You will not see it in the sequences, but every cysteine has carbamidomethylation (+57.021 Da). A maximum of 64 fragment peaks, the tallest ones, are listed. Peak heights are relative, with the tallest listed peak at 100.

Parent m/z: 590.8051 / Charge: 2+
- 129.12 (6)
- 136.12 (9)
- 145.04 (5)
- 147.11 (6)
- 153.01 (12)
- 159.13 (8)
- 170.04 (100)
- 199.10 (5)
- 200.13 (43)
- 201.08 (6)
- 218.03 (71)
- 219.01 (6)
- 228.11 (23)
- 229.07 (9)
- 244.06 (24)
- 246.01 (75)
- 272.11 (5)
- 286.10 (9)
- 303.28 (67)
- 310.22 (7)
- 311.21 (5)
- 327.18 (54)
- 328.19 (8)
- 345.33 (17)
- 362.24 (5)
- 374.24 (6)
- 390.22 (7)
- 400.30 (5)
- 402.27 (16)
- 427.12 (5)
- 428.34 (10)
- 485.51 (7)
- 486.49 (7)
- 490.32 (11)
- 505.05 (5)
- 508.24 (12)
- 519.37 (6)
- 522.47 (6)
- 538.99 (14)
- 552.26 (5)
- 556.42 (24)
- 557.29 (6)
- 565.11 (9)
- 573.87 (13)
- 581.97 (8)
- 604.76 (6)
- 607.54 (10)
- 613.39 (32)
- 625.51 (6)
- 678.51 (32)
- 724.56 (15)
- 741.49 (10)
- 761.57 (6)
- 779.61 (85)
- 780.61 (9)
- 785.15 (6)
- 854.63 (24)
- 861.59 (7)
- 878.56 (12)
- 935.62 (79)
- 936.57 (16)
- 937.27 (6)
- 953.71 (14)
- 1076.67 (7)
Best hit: NMGVTAVYTPK
How sure: high, 99%
Not ruled out: n/a
Modifications: none
Elemental formula: C52H85N13O16S
Theoretical neutral mass: 1179.5958 Da
Explained intensity: 56%
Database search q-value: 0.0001
From protein: Protein meaA (KEC54_01200, A0AAX3WFR7)
Peak assignments:
ion	m/z
y1	147.11
y2	244.06
y3	345.33
y4	508.24
y5	607.54
y6	678.51
y7	779.61
y7²⁺	390.22
y8	878.56
y9	935.62
b2	246.01
b3	303.28
b4	402.27
y1-H2O	129.12
y4-H2O	490.32
y7-H2O	761.57
y8-NH3	861.59
b2-H2O	228.11
b3-NH3	286.10
b6-H2O	556.42
a2	218.03
a4	374.24
parent-H2O²⁺	581.97
immonium Y	136.12
y7 iso1	780.61
y9 iso1	936.57

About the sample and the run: Species of origin: Methylorubrum extorquens PA1. Enzymatic digestion was performed using trypsin. Run on Orbitrap Fusion, fragmented with HCD. Fragment tolerance: 0.5 m/z.